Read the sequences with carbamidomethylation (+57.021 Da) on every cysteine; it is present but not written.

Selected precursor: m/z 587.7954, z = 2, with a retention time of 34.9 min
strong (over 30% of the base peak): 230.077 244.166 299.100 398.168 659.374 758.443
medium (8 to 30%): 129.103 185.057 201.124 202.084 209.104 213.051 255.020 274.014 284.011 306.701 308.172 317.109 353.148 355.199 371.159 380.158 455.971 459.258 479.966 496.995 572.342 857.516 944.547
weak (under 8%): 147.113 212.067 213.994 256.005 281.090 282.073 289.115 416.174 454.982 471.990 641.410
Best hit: DNSVVSLSQPK as its M+1 isotope
Posterior probability: 90%
Mods: none; Monoisotopic mass: 1172.6037 Da; Explained intensity: 70%; Backbone bonds with an ion: 8 of 10; Organism: Homo sapiens; Order taken from the database: D1-N2, S8-Q9
Fragment assignments: 758.443 is y7, 299.100 is b3-H2O, 659.374 is y6, 244.166 is y2, 230.077 is b2, 398.168 is b4-H2O, 317.109 is b3, 944.547 is y9, 857.516 is y8, 459.258 is y4, 572.342 is y5, 129.103 is y1-H2O, 201.124 is internal SL, 213.051 is b2-NH3, 202.084 is a2, 355.199 is y3-NH3, 147.113 is y1, 212.067 is b2-H2O, 289.115 is a3

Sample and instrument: The specimen is from Homo sapiens. Peptides were fragmented with HCD.